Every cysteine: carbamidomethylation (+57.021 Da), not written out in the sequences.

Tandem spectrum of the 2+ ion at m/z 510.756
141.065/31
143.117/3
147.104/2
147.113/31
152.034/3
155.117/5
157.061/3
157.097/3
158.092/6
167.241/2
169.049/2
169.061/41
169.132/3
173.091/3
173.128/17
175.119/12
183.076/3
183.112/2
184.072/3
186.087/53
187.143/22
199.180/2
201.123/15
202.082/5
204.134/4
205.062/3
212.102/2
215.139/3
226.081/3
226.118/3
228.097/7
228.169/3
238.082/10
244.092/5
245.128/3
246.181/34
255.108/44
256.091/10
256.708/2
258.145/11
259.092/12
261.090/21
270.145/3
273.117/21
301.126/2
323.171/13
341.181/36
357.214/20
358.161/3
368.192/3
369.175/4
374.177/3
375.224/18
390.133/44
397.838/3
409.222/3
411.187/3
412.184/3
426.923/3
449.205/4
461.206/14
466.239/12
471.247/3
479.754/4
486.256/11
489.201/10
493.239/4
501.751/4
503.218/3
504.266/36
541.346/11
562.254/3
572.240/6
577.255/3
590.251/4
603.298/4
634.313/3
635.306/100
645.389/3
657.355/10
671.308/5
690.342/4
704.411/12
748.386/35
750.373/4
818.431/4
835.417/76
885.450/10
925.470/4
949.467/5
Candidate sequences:
1. ANSLMEEVK [0.99]
Elemental formula: C42H73N11O16S | Theoretical neutral mass: 1019.4957 Da | Cleavages seen: 8 of 8 | Protein match: Response regulator (B9G79_07200, A0A1Z3N7B3) | Location: 499-507 | Organism: Bdellovibrio bacteriovorus | Residues whose order the peaks leave open: none
Annotation: y1 = 147.11, a2 = 158.09, b2-NH3 = 169.06, int(SL-CO) = 173.13, int(SL-H2O) = 183.11, int(NS-H2O) = 184.07, b2 = 186.09, int(SL) = 201.12, int(NS) = 202.08, y2-H2O = 228.17, y2 = 246.18, b3-H2O = 255.11, b3-NH3 = 256.09, int(EE) = 259.09, int(ME) = 261.09, b3 = 273.12, y3-H2O = 357.21, int(EEV) = 358.16, b4-H2O = 368.19, b4-NH3 = 369.18, int(LME) = 374.18, y3 = 375.22, int(MEE) = 390.13, int(SLME) = 461.21, y4-H2O = 486.26, int(MEEV) = 489.20, prec-H2O^2+ = 501.75, int(LMEE) = 503.22, y4 = 504.27, y5 = 635.31, y6 = 748.39, y7 = 835.42, y8 = 949.47

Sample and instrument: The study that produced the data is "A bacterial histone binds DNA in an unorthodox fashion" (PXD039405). The sample: organism: Bdellovibrio bacteriovorus; material: cells; extract: whole cell extract; method: Q Exactive, HCD, 120 min gradient. The protein sample was treated with trypsin for digestion. Fragmentation technique: HCD.